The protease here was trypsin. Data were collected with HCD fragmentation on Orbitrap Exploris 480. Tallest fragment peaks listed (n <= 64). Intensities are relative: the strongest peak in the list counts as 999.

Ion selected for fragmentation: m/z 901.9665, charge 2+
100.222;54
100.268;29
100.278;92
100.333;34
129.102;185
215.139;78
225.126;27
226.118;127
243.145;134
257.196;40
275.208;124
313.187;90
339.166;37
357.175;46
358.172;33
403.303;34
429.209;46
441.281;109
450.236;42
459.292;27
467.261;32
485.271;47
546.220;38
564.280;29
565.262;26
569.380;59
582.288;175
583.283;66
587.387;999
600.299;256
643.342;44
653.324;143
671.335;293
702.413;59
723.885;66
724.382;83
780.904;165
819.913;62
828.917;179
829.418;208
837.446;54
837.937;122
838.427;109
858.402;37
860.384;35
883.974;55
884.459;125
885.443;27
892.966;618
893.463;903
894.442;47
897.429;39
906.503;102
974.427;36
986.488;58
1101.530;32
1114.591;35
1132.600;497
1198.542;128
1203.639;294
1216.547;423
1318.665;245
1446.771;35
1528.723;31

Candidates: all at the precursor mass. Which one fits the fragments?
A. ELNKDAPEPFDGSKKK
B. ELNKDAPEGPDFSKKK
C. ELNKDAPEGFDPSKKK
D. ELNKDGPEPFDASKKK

ELNKDAPEGFDPSKKK, listed as C.

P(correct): 0.99
Peak assignments: y5+ at 587.39; p-H2O++ iso1 at 893.46; p-H2O++ at 892.97; y10+ at 1132.60; b11+ at 1216.55; y11+ at 1203.64; b6+ at 671.34; b5+ at 600.30; y12+ at 1318.67; b15++ iso1 at 829.42; y1-H2O+ at 129.10; b15++ at 828.92; b5-H2O+ at 582.29; y14++ at 780.90; b6-H2O+ at 653.32; internal-NK at 243.15; b11-H2O+ at 1198.54; y2+ at 275.21; internal-PSKK at 441.28; y8+ at 906.50; internal-PSK at 313.19; y13++ iso1 at 724.38; a2+ at 215.14; y13++ at 723.89; b15-H2O++ at 819.91; y5-H2O+ at 569.38; y6+ at 702.41; y15++ at 837.45; b4+ at 485.27; internal-NKDA at 429.21; b3+ at 357.18; a6+ at 643.34; y2-H2O+ at 257.20; b8+ at 897.43; internal-PEGFD at 546.22; b3-H2O+ at 339.17; y10-H2O+ at 1114.59; y13+ at 1446.77; y3+ at 403.30; internal-NKD at 358.17; b10+ at 1101.53; b4-H2O+ at 467.26; b14+ at 1528.72; b2-H2O+ at 225.13